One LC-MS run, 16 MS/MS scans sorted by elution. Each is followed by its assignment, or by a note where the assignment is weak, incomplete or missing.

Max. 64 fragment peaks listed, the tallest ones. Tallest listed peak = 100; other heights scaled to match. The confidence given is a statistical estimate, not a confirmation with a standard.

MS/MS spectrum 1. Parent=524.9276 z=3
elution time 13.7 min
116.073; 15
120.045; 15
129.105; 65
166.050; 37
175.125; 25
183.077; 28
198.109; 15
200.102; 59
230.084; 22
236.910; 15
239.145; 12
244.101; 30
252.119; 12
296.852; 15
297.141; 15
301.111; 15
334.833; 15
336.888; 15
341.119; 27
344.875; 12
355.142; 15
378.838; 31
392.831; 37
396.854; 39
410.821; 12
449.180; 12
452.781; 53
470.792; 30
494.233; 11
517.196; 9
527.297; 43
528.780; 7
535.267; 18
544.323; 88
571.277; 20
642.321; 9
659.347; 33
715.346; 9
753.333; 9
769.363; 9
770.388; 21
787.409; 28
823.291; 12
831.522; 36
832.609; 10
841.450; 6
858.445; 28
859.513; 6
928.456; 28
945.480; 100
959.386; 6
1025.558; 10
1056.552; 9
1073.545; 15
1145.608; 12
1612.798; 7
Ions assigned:
| m/z | ion |
|---|---|
| 544.323 | y4 |
| 659.347 | y5 +D |
| 787.409 | y6 +Q |
| 858.445 | y7 +A |
| 945.480 | y8 +S |
| 200.102 | b2 +AQ |
| 715.346 | b7 |
| 527.297 | y4-NH3 |
| 642.321 | y5-NH3 |
| 770.388 | y6-NH3 |
| 928.456 | y8-NH3 |
| 1056.552 | y9-NH3 |
| 528.780 | y9-NH3^2 |
| 183.077 | b2-NH3 |
Candidates: {"AQNDAKSAQDQLQR": 0.90}
Modified residues: none
Monoisotopic mass: 1571.7652 Da
Intensity explained: 38%
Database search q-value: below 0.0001
Neutral mass: 1571.761 Da

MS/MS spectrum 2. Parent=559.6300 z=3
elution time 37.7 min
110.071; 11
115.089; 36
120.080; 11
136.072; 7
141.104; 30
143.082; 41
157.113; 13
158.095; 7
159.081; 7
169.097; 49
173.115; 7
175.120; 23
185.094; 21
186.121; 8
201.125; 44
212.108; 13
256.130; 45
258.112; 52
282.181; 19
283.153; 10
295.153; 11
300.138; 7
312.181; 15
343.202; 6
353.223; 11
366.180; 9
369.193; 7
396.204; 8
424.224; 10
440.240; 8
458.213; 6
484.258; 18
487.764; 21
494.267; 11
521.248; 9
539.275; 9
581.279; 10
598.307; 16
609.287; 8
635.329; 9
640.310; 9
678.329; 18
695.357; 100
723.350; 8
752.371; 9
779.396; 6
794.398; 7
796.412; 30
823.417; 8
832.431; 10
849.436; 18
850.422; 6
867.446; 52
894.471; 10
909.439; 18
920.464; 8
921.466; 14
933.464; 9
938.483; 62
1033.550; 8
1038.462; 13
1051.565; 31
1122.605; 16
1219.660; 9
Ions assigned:
| m/z | ion |
|---|---|
| 175.120 | y1 +R |
| 312.181 | y2 +H |
| 484.258 | y4 +AT |
| 598.307 | y5 +N |
| 695.357 | y6 +P |
| 796.412 | y7 +T |
| 867.446 | y8 +A |
| 938.483 | y9 +A |
| 1051.565 | y10 +L |
| 1122.605 | y11 +A |
| 1219.660 | y12 +P |
| 143.082 | b2 +AA |
| 258.112 | b3 +D |
| 158.095 | y1-NH3 |
| 295.153 | y2-NH3 |
| 396.204 | y3-NH3 |
| 581.279 | y5-NH3 |
| 678.329 | y6-NH3 |
| 849.436 | y8-H2O |
| 850.422 | y8-NH3 |
| 920.464 | y9-H2O |
| 921.466 | y9-NH3 |
| 1033.550 | y10-H2O |
| 115.089 | a2 |
| 141.104 | internal-PA-CO |
| 169.097 | internal-PA |
| 185.094 | internal-SP |
| 201.125 | internal-IS |
| 256.130 | internal-SPA |
| 282.181 | internal-PAL |
| 521.248 | internal-PNATH |
| 110.071 | imm(H) |
Candidates: {"AADISPALAATPNATHR": 0.99}
Modified residues: none
Monoisotopic mass: 1675.8642 Da
Intensity explained: 73%
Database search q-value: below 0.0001
Neutral mass: 1675.868 Da

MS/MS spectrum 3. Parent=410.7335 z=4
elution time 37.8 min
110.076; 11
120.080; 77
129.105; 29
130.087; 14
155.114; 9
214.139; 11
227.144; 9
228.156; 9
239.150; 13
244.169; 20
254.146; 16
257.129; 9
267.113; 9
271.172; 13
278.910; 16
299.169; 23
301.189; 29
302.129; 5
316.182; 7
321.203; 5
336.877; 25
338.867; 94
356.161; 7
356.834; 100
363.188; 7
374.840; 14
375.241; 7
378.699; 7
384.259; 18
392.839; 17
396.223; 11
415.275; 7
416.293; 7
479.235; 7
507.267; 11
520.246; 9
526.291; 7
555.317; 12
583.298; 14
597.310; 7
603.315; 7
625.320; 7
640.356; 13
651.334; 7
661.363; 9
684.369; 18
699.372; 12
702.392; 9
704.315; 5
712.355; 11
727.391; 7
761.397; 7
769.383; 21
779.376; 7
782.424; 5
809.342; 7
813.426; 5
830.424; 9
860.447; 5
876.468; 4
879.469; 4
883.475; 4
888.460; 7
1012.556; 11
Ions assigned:
| m/z | ion |
|---|---|
| 244.169 | y2 +PK |
| 301.189 | y3 +G |
| 640.356 | y6 +PLE |
| 1012.556 | y9 +SER |
| 384.259 | b4 |
| 130.087 | y1-NH3 |
| 227.144 | y2-NH3 |
| 526.291 | y5-NH3 |
| 661.363 | b12-H2O^2 |
| 120.080 | imm(F) |
Candidates: {"LKAAPFSERPLEGPK": 0.90}
Modified residues: none
Monoisotopic mass: 1638.9093 Da
Intensity explained: 23%
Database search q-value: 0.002
Neutral mass: 1638.905 Da

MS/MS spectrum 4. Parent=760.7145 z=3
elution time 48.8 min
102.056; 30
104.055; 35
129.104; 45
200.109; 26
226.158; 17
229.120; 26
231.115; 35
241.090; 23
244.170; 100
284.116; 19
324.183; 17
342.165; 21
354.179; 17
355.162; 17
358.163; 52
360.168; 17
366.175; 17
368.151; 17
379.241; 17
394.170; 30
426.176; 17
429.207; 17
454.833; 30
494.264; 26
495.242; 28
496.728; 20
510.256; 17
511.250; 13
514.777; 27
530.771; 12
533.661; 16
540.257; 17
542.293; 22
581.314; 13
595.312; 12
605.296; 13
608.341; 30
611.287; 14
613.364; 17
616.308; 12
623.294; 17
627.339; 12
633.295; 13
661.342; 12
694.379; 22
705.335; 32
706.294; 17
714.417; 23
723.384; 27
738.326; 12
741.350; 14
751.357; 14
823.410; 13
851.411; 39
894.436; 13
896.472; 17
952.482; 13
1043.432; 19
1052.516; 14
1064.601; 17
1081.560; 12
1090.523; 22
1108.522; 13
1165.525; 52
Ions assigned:
| m/z | ion |
|---|---|
| 244.170 | y2 +PK |
| 613.364 | y6 |
| 714.417 | y7 +T |
| 379.241 | b3 +KHI |
| 494.264 | b4 +D |
| 851.411 | b7 +EVE |
| 1108.522 | b10 +EAG |
| 896.472 | y9-NH3 |
| 605.296 | b5-H2O |
| 1090.523 | b10-H2O |
| 366.175 | internal-HID |
| 102.056 | imm(E) |
| 104.055 | imm(M) |
Candidates: {"KHIDEVEEAGGMAQATAQGIPK": 0.90}
Modified residues: none
Monoisotopic mass: 2279.1216 Da
Intensity explained: 26%
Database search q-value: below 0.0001
Neutral mass: 2279.122 Da

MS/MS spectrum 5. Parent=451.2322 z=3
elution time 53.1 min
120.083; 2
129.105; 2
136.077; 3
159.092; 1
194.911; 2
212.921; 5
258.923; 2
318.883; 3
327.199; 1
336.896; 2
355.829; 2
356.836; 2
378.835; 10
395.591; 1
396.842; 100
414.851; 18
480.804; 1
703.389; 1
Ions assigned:
| m/z | ion |
|---|---|
| 703.389 | y6 |
| 136.077 | imm(Y) |
Candidates: {"AYANASAAMNLVR": 0.60}
Neutral mass: 1350.675 Da

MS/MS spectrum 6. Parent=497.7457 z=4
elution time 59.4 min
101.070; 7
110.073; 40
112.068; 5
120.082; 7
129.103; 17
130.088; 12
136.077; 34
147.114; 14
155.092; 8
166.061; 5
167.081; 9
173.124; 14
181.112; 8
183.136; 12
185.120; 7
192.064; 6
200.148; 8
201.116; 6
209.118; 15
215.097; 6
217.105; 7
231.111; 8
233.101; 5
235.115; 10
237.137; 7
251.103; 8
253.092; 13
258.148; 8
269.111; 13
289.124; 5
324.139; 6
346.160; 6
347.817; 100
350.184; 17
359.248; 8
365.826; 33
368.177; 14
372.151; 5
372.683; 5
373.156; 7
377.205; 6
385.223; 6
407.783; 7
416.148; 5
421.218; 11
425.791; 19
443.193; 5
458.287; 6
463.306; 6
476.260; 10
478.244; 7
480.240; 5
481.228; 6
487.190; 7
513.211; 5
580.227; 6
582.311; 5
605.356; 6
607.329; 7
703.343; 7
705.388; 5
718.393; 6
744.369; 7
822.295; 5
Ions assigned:
| m/z | ion |
|---|---|
| 147.114 | y1 +K |
| 377.205 | y3 +TE |
| 744.369 | y6 +HMV |
| 372.683 | y6^2 |
| 487.190 | b4 |
| 822.295 | b7 +YDG |
| 129.103 | y1-H2O |
| 130.088 | y1-NH3 |
| 258.148 | y2-H2O |
| 110.073 | imm(H) |
| 136.077 | imm(Y) |
Candidates: {"YAHDYDGPIIVHMVTEK": 0.90}
Modified residues: none
Monoisotopic mass: 1986.9509 Da
Intensity explained: 23%
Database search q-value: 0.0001
Neutral mass: 1986.954 Da

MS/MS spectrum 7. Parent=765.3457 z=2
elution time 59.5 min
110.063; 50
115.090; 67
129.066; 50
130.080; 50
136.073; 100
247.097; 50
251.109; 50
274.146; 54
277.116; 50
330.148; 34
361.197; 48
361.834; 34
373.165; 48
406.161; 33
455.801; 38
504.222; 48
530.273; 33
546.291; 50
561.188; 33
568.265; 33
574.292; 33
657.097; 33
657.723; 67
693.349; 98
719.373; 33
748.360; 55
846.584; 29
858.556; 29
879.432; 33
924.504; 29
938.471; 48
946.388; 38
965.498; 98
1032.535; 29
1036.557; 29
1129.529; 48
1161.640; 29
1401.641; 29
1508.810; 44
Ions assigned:
| m/z | ion |
|---|---|
| 546.291 | y4 |
| 693.349 | y5 +F |
| 1401.641 | y12 |
| 129.066 | b2 +GA |
| 136.073 | imm(Y) |
Candidates: {"GAASDYSNAFEELR": 0.60}
Neutral mass: 1528.677 Da

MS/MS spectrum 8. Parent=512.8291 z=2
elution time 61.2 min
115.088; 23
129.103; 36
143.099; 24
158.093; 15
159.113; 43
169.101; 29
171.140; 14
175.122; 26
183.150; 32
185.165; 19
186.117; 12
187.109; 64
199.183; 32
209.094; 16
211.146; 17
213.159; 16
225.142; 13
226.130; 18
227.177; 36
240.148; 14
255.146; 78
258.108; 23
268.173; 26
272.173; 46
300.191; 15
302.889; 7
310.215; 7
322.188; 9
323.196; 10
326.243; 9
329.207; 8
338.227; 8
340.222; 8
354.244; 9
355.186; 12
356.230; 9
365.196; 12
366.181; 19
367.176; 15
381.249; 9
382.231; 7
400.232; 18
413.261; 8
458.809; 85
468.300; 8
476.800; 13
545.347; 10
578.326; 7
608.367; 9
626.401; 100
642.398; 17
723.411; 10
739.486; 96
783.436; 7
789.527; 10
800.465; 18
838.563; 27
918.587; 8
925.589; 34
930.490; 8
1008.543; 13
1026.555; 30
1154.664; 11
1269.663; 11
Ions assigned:
| m/z | ion |
|---|---|
| 175.122 | y1 +R |
| 272.173 | y2 +P |
| 400.232 | y3 +Q |
| 626.401 | y5 +LI |
| 739.486 | y6 +L |
| 838.563 | y7 +V |
| 925.589 | y8 +S |
| 187.109 | b2 +VS |
| 158.093 | y1-NH3 |
| 255.146 | y2-NH3 |
| 169.101 | b2-H2O |
| 381.249 | b4-H2O |
| 159.113 | a2 |
| 300.191 | internal-SVL |
| 326.243 | internal-VLL |
Candidates: {"VSVLLIQPR": 0.99}
Modified residues: none
Monoisotopic mass: 1023.6441 Da
Intensity explained: 43%
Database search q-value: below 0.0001
Neutral mass: 1023.644 Da
Probably co-isolated: AADVPIVVAVNKIDKPEASPEKIR, charge 5, m/z 512.69; its peaks: b3 258.108, y4 545.347, y5 642.398, y7 800.465, y10 1154.664

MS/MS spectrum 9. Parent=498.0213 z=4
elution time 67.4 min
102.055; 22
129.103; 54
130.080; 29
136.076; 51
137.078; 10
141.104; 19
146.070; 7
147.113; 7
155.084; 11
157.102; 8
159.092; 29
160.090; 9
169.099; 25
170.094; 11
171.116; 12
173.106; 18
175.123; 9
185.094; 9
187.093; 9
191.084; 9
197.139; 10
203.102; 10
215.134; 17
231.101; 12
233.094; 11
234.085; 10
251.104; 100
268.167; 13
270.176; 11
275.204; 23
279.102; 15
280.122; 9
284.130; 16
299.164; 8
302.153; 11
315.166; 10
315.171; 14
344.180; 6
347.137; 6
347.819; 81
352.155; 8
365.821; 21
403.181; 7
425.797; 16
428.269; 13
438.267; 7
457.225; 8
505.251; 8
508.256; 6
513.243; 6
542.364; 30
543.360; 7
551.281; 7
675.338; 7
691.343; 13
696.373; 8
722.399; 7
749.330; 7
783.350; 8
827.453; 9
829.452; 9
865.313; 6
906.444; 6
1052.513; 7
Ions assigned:
| m/z | ion |
|---|---|
| 147.113 | y1 +K |
| 275.204 | y2 +K |
| 542.364 | y5 +PAV |
| 279.102 | b2 +DY |
| 129.103 | y1-H2O |
| 251.104 | a2 |
| 268.167 | internal-PAV |
| 344.180 | internal-TEI |
| 428.269 | internal-IWK |
| 102.055 | imm(E) |
| 136.076 | imm(Y) |
| 159.092 | imm(W) |
| 137.078 | imm(Y) isotope |
Candidates: {"DYATEIWKLEPTPAVKK": 0.90}
Modified residues: none
Monoisotopic mass: 1988.0619 Da
Intensity explained: 38%
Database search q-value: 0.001
Neutral mass: 1988.056 Da

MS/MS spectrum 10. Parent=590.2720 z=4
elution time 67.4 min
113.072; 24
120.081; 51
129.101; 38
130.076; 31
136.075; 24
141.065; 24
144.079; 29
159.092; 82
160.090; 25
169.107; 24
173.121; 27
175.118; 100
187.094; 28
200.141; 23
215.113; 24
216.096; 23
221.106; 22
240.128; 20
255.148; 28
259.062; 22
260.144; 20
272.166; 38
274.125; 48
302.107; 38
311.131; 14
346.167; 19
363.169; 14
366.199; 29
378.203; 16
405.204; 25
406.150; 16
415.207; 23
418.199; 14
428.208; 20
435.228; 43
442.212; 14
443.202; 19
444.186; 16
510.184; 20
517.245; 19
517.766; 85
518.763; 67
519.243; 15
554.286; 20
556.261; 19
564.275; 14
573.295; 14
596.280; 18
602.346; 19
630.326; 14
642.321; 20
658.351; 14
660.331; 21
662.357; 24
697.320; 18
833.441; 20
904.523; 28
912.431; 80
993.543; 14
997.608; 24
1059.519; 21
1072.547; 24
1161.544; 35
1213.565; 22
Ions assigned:
| m/z | ion |
|---|---|
| 175.118 | y1 +R |
| 564.275 | y4 +EPY |
| 428.208 | y7^2 +GPH |
| 912.431 | y8 +G |
| 274.125 | y4-NH3^2 |
| 136.075 | imm(Y) |
| 159.092 | imm(W) |
Candidates: {"WLGMDWDEGVEKGGPHEPYR": 0.90}
Modified residues: none
Monoisotopic mass: 2357.0535 Da
Intensity explained: 21%
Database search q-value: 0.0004
Neutral mass: 2357.059 Da

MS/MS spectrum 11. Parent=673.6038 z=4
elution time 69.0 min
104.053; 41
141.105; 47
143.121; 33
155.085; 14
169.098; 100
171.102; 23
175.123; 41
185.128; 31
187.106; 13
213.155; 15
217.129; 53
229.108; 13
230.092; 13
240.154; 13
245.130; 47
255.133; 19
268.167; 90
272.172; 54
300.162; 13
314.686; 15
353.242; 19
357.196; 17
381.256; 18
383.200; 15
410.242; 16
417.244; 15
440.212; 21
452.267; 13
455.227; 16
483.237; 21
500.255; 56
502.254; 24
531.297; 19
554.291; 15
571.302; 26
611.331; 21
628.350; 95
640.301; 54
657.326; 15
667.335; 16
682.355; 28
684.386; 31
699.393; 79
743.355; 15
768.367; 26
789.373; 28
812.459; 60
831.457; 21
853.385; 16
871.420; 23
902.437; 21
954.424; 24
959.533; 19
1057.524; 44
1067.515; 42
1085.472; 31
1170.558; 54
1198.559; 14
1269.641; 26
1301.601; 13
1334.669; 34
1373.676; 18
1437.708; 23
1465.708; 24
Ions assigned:
| m/z | ion |
|---|---|
| 531.297 | y4 |
| 628.350 | y5 +P |
| 314.686 | y5^2 |
| 699.393 | y6 +A |
| 812.459 | y7 +I |
| 959.533 | y8 +F |
| 1373.676 | y12 |
| 268.167 | b3 +GLP |
| 611.331 | y5-NH3 |
| 682.355 | y6-NH3 |
| 743.355 | y13-NH3^2 |
| 640.301 | internal-PAREEG |
| 104.053 | imm(M) |
Candidates: {"GLPAVIADQPAREEGMPFIAPNNRK": 0.90}
Modified residues: none
Monoisotopic mass: 2690.3963 Da
Intensity explained: 29%
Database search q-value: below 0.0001
Neutral mass: 2690.386 Da

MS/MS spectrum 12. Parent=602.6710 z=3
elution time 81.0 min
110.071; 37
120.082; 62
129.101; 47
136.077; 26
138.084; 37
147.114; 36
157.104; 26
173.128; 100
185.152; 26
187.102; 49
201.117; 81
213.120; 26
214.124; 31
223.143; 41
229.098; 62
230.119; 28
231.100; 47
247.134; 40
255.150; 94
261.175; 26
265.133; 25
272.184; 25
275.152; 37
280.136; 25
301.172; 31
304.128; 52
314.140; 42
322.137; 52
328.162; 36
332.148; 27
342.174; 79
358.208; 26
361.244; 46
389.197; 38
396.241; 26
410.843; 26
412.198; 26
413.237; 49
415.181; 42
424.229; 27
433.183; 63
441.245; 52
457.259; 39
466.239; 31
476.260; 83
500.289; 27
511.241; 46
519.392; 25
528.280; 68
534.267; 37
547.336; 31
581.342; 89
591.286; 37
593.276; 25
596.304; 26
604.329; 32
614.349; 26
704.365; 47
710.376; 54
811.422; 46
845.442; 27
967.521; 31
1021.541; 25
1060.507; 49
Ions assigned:
| m/z | ion |
|---|---|
| 147.114 | y1 +K |
| 361.244 | y3 +TI |
| 581.342 | y5 +GY |
| 710.376 | y6 +E |
| 811.422 | y7 +T |
| 967.521 | y9 +GV |
| 528.280 | b5 |
| 173.128 | a2 |
| 500.289 | a5 |
| 136.077 | imm(Y) |
Candidates: {"SLVNNLVVGVTEGYTIK": 0.90}
Modified residues: none
Monoisotopic mass: 1804.9935 Da
Intensity explained: 20%
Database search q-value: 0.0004
Neutral mass: 1804.991 Da

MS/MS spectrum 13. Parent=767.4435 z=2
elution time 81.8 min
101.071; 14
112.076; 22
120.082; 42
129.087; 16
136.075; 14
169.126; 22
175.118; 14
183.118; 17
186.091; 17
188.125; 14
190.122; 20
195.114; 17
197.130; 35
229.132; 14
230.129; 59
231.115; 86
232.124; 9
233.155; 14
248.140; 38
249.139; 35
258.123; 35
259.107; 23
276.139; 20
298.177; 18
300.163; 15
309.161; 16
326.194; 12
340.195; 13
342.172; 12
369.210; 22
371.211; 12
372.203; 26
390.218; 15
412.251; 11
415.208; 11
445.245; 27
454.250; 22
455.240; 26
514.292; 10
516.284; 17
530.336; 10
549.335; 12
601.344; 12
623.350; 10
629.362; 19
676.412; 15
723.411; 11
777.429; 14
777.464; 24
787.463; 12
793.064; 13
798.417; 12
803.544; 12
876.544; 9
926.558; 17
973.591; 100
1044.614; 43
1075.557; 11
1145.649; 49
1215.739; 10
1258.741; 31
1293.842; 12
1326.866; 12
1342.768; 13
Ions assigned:
| m/z | ion |
|---|---|
| 175.118 | y1 +R |
| 676.412 | y6 |
| 777.464 | y7 +T |
| 876.544 | y8 +V |
| 973.591 | y9 +P |
| 1044.614 | y10 +A |
| 1145.649 | y11 +T |
| 1258.741 | y12 +L |
| 276.139 | b2 +QF |
| 229.132 | y2-NH3 |
| 514.292 | y10-NH3^2 |
| 258.123 | b2-H2O |
| 259.107 | b2-NH3 |
| 371.211 | b3-H2O |
| 101.071 | a1 |
| 248.140 | a2 |
| 298.177 | internal-PVT |
| 369.210 | internal-TAPV |
| 445.245 | internal-PVTF |
| 629.362 | internal-PVTFIA |
| 120.082 | imm(F) |
Candidates: {"QFLTAPVTFIAVAR": 0.99}
Modified residues: none
Monoisotopic mass: 1532.8715 Da
Intensity explained: 43%
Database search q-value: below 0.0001
Neutral mass: 1532.872 Da

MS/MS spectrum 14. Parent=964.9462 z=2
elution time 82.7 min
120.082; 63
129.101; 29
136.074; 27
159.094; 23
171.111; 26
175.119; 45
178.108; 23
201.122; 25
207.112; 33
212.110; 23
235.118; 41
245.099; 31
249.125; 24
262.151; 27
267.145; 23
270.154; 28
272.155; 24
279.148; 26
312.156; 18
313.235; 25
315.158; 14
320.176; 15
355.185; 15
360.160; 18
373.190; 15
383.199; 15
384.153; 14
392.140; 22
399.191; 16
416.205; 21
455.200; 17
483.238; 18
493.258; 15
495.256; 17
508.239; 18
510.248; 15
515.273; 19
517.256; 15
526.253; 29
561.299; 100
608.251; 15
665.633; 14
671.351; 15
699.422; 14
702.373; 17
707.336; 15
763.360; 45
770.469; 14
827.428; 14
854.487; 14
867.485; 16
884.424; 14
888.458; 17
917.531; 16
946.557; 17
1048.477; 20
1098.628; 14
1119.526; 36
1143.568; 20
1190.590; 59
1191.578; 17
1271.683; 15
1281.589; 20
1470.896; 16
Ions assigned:
| m/z | ion |
|---|---|
| 175.119 | y1 +R |
| 262.151 | y2 +S |
| 561.299 | y5 +GIE |
| 763.360 | y7 +SD |
| 1119.526 | y11 |
| 207.112 | a2 |
| 120.082 | imm(F) |
Candidates: {"SFFEDIAAGLDSDGIESR": 0.90}
Modified residues: none
Monoisotopic mass: 1927.8800 Da
Intensity explained: 24%
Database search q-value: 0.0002
Neutral mass: 1927.878 Da

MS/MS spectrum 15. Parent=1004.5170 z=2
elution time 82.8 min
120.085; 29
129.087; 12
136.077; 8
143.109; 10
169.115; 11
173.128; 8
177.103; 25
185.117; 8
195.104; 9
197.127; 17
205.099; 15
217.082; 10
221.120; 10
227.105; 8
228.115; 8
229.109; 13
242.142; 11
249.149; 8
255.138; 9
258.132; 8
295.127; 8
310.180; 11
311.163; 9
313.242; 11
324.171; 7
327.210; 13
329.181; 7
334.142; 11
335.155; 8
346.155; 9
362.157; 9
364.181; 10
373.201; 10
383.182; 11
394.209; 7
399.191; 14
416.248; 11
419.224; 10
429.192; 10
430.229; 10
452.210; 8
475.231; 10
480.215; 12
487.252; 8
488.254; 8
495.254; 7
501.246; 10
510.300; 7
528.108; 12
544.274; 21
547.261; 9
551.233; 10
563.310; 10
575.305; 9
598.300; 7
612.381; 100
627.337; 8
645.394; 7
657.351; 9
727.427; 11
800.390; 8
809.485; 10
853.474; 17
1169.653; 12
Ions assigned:
| m/z | ion |
|---|---|
| 430.229 | y4 |
| 487.252 | y5 +G |
| 544.274 | y6 +G |
| 657.351 | y7 +L |
| 853.474 | y9 +PV |
| 217.082 | b2 +TD |
| 136.077 | imm(Y) |
Candidates: {"TDFSLYLVTDPVLGGGPEK": 0.90}
Modified residues: none
Monoisotopic mass: 2007.0201 Da
Intensity explained: 11%
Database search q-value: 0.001
Neutral mass: 2007.019 Da

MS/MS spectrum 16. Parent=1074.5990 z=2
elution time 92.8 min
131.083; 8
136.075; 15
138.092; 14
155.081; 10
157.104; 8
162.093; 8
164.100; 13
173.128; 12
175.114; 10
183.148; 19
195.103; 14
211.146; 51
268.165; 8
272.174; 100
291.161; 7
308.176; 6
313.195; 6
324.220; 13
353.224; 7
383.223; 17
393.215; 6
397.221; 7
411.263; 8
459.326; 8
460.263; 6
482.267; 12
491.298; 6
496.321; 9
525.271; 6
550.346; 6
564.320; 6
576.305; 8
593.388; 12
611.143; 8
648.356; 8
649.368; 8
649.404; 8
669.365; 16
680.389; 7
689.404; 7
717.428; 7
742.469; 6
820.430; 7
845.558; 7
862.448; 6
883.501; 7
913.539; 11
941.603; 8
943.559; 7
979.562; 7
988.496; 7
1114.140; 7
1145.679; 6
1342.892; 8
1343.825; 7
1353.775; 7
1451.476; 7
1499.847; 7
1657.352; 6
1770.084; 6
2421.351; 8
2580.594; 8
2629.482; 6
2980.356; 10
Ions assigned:
| m/z | ion |
|---|---|
| 272.174 | y2 +PR |
| 411.263 | b4 |
| 173.128 | a2 |
Candidates: {"TVPLIPGIDVVGTVIESADPR": 0.60}
Neutral mass: 2147.183 Da

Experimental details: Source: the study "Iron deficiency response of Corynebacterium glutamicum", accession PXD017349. The sample analysed here came from Corynebacterium glutamicum ATCC 13032. Cells disrupted by bead beating; soluble proteins digested in solution with trypsin; ultrafiltered through a 10 kDa filter; nanoLC-MS/MS shotgun (DDA) and SWATH-MS on a TripleTOF 6600. The protein sample was treated with trypsin for digestion. Acquired on TripleTOF 6600.